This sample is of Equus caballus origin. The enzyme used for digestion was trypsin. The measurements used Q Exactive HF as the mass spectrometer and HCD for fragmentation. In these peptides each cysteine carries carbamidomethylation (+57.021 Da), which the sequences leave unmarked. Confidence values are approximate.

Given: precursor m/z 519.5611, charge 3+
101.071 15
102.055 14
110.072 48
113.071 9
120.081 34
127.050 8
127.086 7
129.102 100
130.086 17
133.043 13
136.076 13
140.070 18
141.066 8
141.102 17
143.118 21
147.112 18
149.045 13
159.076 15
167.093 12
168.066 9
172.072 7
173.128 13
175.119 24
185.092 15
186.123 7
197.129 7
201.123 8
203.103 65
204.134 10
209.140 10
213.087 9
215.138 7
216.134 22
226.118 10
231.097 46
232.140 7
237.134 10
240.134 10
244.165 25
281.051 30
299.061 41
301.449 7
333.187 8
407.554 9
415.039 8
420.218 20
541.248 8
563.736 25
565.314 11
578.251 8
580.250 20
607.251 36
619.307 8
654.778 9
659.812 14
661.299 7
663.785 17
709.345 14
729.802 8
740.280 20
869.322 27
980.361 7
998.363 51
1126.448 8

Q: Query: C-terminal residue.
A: That is arginine (R).

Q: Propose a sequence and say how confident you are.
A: TELSKEECCSTGR, probability 99%

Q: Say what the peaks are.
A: y_1 175.119, y_2 232.140, y_3 333.187, y_4 420.218, y_5 580.250, y_6 740.280, y_7 869.322, y_8 998.363, y_9++ 563.736, y_10++ 607.251, y_11++ 663.785, b_2 231.097, y_8-H2O 980.361, b_2-H2O 213.087, a_2 203.103, E immonium 102.055, C(cam) immonium 133.043

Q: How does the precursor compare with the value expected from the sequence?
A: Theoretical m/z = 519.5608, thus error = +0.5 ppm.

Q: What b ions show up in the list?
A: b2.